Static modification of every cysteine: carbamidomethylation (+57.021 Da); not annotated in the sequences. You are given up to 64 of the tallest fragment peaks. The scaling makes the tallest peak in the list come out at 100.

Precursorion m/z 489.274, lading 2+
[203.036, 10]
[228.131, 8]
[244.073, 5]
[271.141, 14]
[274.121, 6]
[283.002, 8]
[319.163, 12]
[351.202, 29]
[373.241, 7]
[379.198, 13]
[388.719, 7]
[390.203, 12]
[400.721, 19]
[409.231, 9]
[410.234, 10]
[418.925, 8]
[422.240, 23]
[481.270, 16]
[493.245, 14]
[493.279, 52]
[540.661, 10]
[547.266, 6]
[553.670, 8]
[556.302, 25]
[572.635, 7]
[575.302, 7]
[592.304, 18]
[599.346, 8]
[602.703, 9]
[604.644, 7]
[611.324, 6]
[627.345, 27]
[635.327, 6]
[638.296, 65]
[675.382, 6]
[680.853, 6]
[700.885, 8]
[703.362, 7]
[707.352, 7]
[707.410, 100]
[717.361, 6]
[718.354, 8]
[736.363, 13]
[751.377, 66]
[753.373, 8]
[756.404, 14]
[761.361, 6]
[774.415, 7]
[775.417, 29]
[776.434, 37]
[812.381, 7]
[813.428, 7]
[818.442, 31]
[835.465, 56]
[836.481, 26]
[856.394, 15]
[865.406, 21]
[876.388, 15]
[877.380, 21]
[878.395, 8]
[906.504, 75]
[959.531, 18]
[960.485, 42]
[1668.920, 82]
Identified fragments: 351.202 y3 | 422.240 y4 | 493.279 y5 | 707.410 y6 | 835.465 y7 | 906.504 y8 | 271.141 b3 | 556.302 b5 | 627.345 b6 | 774.415 b7 | 818.442 y7-NH3 | 756.404 b7-H2O | 379.198 b7-NH3++ | 813.428 b8-H2O
Assignment: AAQK[hydroxyisobutyryl]AAFGK (prob. 90%)
Elemental formula: C44H72N12O13 | Calculated mass: 976.5342 Da | Explained intensity: 38% | Bonds covered: 7 of 8 | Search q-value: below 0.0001 | Protein: Talin 2 (Tln2, A0A1L1SQ51) | Protein positions: 2476-2484 | Precursor neutral mass: 976.533 Da | Stretches of unproven order: G8-K9

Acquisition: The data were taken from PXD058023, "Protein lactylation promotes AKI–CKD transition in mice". The sample derives from Mus musculus. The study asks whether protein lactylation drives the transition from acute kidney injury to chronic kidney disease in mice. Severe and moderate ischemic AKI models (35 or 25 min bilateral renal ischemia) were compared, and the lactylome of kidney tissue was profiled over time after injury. Recorded for this sample: material: kidney. Protease: trypsin. Acquisition was done on timsTOF Pro. The software merged each recognised isotope cluster into one peak at charge 1.